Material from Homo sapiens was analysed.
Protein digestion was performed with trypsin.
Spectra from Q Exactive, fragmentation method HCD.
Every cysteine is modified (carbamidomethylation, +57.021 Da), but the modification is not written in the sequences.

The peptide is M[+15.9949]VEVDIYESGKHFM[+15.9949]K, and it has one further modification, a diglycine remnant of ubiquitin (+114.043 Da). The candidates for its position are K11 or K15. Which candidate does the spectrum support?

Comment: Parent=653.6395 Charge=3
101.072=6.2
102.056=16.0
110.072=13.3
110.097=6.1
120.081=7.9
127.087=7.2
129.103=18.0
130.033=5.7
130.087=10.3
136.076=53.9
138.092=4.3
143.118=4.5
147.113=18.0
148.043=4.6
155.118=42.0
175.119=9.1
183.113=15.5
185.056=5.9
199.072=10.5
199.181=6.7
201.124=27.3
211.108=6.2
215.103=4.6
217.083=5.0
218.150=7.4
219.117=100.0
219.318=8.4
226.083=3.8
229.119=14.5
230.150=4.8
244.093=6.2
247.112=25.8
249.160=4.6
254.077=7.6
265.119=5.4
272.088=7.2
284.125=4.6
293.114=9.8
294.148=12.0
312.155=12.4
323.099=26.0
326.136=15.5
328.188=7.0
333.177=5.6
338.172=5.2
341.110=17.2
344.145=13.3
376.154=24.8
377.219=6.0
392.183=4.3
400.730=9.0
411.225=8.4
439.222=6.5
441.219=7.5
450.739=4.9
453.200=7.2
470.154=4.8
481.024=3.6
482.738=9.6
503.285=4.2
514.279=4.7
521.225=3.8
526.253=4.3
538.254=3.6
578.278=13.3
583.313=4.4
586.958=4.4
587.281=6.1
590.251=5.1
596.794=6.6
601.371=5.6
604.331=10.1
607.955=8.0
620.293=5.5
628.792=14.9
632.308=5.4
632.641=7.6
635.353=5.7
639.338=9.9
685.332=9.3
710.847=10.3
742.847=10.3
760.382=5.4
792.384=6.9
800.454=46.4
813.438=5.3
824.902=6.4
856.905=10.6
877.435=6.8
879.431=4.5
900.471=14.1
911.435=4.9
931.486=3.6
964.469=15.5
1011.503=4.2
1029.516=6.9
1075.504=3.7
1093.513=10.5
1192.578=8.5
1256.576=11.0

Putting the modification on K11 matches y1 at 147.113, y2 at 294.148 and y4 at 578.278; putting it on K15 does not. Assigned site K11: M[+15.9949]VEVDIYESGK[+114.0429]HFM[+15.9949]K.

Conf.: secure, 99%
Peak assignments: a2 (219.117), Imm-Y (136.076), b2 (247.112), b3 (376.154), y1 (147.113), y1-H2O (129.103), Imm-E (102.056), internal-EVD-H2O (326.136), b2-CH4SO (183.113), y7 (964.469), y9^2 (628.792), y7-CH4SO (900.471), y4 (578.278), Imm-H (110.072), internal-EVD (344.145), b3-CH4SO (312.155), y2 (294.148), y9 (1256.576), y13^2 (856.905), y8 (1093.513), y1-NH3 (130.087), y11^2 (742.847), y11-CH4SO^2 (710.847), b6-CH4SO (639.338), y7^2 (482.738), y10^2 (685.332), y9-CH4SO (1192.578), b4-CH4SO (411.225), Imm-F (120.081), p-CH4SO^3 isotope (632.641), y3 (441.219), internal-VEV (328.188), y8-CH4SO (1029.516), y12^2 (792.384), y6 (877.435), y9-CH4SO^2 (596.794), y6^2 (439.222), y13-CH4SO^2 (824.902), y3-CH4SO (377.219), p-CH4SO^3 (632.308), y12-CH4SO^2 (760.382), y6-CH4SO (813.438), b5 (590.251), y7-CH4SO^2 (450.739), y2-CH4SO (230.150), y4-CH4SO (514.279), b5-CH4SO (526.253), internal-DIY (392.183), internal-DIYE (521.225), y8-H2O (1075.504), y8-H2O^2 (538.254)